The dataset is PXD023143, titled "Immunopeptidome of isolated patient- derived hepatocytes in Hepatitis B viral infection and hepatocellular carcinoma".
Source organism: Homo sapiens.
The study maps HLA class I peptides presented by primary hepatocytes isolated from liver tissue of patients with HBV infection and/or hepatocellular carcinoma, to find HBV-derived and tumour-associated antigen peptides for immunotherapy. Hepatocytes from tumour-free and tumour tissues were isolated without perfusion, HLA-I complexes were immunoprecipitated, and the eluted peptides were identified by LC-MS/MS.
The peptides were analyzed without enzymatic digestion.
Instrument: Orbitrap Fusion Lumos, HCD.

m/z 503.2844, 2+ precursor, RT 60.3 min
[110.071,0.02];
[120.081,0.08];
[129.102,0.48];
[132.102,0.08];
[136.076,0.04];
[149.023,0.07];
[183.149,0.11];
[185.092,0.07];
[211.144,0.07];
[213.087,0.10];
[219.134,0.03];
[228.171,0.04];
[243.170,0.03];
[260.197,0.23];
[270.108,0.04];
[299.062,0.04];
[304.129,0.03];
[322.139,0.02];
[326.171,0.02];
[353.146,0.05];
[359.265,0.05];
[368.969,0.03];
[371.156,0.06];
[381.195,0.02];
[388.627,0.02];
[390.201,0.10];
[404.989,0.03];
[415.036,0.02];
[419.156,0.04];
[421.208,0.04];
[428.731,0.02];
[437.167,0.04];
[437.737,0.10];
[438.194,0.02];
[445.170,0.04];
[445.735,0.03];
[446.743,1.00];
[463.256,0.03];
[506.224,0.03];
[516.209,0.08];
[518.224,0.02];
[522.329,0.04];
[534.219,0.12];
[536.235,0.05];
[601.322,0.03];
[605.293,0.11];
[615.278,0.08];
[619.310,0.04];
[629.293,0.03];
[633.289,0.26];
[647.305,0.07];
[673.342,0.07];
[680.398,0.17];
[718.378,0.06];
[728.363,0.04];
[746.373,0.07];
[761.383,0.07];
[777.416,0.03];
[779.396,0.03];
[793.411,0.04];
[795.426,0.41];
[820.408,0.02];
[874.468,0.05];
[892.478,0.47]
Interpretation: LPDGTYVKL [99%]
Mods: none | Elemental formula: C47H76N10O14 | Protein: Peroxisomal acyl-coenzyme A oxidase 2 (ACOX2, Q99424) | Organism: Homo sapiens | Measured neutral mass: 1004.554 Da | Order not shown by the fragments: G4-T5
Fragment ions: 132.102 y1 | 136.076 immonium Y | 183.149 a2 | 185.092 PD-28 internal | 211.144 b2 | 213.087 PD internal | 228.171 VK internal | 243.170 y2-17 | 260.197 y2 | 270.108 PDG internal | 304.129 GTY-18 internal | 322.139 GTY internal | 326.171 b3 | 359.265 y3 | 371.156 PDGT internal | 421.208 GTYV internal | 428.731 b8-18^2+ | 437.167 DGTY internal | 437.737 b8^2+ | 446.743 y8^2+ | 522.329 y4 | 534.219 PDGTY internal | 619.310 a6 | 629.293 b6-18 | 633.289 PDGTYV internal | 647.305 b6 | 680.398 y6 | 718.378 a7 | 728.363 b7-18 | 746.373 b7 | 777.416 y7-18 | 795.426 y7 | 874.468 b8 | 892.478 y8